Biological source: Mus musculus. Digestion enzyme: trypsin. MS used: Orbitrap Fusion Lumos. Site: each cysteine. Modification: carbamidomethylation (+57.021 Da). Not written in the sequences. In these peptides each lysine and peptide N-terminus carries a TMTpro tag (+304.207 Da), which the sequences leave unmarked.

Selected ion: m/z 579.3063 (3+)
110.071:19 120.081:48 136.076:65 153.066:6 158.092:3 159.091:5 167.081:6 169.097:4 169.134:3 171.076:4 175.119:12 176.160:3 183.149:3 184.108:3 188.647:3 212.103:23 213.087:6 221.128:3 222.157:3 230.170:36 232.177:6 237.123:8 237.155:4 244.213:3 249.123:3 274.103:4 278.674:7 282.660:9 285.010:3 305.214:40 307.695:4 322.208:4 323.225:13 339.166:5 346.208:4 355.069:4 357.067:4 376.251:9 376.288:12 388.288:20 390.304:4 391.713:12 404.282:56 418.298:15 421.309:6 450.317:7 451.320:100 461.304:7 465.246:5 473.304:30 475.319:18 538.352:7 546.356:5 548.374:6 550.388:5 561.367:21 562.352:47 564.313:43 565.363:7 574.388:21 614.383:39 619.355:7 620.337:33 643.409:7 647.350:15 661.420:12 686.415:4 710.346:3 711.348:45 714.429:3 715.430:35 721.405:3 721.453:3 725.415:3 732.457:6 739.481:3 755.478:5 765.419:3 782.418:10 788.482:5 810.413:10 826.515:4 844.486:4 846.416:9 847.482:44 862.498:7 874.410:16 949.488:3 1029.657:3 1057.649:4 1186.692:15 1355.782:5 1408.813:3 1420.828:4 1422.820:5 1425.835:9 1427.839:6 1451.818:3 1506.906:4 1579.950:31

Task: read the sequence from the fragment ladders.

Neutral precursor mass: 1734.897 Da, from m/z 579.3063 at charge 3+.

y ladder (C-terminus first), start = water + proton (19.018):
y1 451.320: +432.302 = K(+304.21)
y2 614.383: +163.063 = Y
y3 715.430: +101.047 = T
y4 862.498: +147.068 = F
The gap from the last y ion to the whole peptide (MH+) is 873.41, which corresponds to a stretch of undetermined residues

b ions: N-terminus first, starting mass one proton (1.007):
b1 404.282: +403.275 = V with the terminal +304.21
b2 564.313: +160.031 = C(+57.02)
b3 711.348: +147.035 = M(+15.99)
b4 874.410: +163.062 = Y

Assigned peptide VCM[Oxidation]YFTYK, theoretical mass 1734.897 Da.

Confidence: confident, 99%
Fragment annotation: imm. F (120.081); imm. Y (136.076); intact tag (305.214); y2^2+ (307.695); a1 (376.288); b1 (404.282); y1 (451.320); b2 (564.313); y2 (614.383); b3-CH4SO (647.350); b3 (711.348); y3 (715.430); b4-CH4SO (810.413); y4-H2O (844.486); a4 (846.416); y4 (862.498); b4 (874.410)